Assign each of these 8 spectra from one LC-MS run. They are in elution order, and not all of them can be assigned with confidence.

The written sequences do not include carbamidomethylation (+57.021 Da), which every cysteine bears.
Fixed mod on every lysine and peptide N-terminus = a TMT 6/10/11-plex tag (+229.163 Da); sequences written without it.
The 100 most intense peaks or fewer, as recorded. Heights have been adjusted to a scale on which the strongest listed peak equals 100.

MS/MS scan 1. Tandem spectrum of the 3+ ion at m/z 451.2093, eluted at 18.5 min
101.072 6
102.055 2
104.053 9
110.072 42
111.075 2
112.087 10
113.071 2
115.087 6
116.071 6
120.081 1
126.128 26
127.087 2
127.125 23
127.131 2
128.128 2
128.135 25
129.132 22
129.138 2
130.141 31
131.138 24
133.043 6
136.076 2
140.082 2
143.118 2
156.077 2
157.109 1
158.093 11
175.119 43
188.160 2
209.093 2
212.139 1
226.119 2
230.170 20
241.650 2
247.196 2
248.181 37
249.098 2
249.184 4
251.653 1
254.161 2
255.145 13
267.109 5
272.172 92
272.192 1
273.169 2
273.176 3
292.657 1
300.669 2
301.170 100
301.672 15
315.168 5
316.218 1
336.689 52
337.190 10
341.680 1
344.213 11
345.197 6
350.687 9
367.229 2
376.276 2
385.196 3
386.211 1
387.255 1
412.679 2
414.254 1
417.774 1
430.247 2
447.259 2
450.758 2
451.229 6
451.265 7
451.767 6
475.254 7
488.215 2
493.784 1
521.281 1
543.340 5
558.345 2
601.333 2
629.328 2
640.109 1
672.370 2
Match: unknown
Precursor neutral mass: 1350.606 Da

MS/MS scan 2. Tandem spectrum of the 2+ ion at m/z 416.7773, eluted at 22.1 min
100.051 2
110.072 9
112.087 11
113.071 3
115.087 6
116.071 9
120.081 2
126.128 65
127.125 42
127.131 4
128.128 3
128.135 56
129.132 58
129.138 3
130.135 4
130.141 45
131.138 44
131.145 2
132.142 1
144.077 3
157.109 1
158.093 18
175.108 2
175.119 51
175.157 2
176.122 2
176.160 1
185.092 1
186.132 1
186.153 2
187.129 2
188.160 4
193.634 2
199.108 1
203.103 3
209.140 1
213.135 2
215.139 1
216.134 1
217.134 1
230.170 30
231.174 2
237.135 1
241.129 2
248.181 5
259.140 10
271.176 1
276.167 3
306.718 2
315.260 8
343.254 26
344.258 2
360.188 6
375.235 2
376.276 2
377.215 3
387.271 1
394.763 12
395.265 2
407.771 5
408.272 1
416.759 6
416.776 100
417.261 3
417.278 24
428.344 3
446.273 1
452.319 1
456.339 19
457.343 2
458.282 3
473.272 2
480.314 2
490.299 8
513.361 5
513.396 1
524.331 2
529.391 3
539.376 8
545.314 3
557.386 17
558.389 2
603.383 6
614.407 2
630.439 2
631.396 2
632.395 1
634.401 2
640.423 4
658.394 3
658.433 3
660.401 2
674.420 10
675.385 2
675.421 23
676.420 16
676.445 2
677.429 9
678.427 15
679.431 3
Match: unassigned
Precursor neutral mass: 831.540 Da

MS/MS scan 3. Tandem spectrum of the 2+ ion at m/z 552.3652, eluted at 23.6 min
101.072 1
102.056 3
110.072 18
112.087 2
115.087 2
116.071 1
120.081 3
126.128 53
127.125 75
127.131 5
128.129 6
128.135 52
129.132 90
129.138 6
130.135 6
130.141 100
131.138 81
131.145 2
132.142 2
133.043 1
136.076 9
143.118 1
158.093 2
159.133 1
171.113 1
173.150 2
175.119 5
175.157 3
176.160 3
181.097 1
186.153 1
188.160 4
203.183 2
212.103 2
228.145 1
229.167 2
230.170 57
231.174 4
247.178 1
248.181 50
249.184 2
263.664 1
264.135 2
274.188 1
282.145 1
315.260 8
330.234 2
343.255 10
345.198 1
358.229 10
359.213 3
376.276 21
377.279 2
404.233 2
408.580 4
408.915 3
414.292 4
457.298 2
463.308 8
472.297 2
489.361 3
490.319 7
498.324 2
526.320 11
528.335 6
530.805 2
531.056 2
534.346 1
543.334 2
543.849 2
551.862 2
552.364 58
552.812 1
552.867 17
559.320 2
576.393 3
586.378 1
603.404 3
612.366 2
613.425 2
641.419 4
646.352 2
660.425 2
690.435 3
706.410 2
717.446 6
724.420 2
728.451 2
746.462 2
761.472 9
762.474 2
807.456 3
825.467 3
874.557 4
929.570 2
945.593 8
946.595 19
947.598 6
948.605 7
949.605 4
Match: no reliable match
Precursor neutral mass: 1102.716 Da

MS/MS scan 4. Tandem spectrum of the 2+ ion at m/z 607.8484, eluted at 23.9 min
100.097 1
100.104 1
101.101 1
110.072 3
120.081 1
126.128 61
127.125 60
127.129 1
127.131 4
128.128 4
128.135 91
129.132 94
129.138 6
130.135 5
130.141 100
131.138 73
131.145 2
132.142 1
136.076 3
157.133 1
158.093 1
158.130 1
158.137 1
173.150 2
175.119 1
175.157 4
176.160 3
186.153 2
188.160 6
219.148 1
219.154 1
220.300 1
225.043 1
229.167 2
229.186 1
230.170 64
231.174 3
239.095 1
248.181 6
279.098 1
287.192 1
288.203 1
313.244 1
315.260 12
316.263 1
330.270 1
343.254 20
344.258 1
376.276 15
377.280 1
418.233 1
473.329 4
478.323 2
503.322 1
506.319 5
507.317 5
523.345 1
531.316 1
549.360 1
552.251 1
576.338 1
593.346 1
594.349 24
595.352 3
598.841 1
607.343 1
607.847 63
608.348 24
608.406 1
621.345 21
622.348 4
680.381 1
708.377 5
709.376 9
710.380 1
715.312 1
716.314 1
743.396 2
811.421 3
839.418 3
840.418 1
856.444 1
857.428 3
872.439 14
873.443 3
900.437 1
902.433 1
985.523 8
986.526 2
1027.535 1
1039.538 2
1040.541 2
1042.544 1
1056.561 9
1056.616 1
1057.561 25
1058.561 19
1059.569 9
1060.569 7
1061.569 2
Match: unknown
Precursor neutral mass: 1213.682 Da

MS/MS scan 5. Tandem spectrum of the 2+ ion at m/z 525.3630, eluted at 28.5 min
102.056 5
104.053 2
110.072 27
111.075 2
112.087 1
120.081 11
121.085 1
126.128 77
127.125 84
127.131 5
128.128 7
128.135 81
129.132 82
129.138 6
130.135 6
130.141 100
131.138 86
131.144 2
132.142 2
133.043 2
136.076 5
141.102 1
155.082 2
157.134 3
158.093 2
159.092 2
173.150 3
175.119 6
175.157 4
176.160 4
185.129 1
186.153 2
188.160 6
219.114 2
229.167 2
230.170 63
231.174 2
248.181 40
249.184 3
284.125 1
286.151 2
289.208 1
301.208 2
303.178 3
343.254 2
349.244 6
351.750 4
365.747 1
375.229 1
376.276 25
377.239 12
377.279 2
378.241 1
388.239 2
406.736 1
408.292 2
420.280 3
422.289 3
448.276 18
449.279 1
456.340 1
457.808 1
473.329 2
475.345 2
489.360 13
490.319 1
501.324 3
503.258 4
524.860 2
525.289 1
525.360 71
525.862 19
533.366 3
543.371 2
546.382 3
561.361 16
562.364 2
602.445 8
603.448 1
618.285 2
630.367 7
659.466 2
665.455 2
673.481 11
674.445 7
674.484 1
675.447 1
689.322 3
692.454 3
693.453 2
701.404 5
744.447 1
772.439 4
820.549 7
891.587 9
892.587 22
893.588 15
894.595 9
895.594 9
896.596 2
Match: not identified
Precursor neutral mass: 1048.711 Da

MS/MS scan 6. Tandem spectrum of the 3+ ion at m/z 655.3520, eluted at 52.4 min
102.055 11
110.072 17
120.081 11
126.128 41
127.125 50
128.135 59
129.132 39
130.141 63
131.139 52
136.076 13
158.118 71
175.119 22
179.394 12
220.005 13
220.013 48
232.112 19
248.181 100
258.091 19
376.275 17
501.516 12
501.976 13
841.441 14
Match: unassigned
Precursor neutral mass: 1963.034 Da

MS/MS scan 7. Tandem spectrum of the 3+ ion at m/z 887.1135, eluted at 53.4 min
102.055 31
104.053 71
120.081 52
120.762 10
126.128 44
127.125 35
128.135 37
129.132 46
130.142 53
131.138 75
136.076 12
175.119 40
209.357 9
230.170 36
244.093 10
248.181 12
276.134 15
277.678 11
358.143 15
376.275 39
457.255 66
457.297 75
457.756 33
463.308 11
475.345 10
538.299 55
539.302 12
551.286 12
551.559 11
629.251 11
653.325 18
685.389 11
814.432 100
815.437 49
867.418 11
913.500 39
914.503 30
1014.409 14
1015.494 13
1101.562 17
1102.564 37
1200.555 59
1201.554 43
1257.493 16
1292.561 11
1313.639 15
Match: no confident match
Precursor neutral mass: 2658.319 Da

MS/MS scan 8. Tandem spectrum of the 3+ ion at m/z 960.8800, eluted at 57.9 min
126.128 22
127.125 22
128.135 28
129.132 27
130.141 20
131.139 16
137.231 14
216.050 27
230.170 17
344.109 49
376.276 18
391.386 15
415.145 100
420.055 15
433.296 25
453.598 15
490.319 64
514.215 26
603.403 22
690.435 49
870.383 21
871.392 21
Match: unassigned
Precursor neutral mass: 2879.618 Da

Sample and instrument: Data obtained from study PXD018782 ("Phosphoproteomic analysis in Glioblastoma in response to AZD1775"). The sample derives from Homo sapiens. Peptides were generated by digestion with trypsin. Peptides were fragmented with HCD.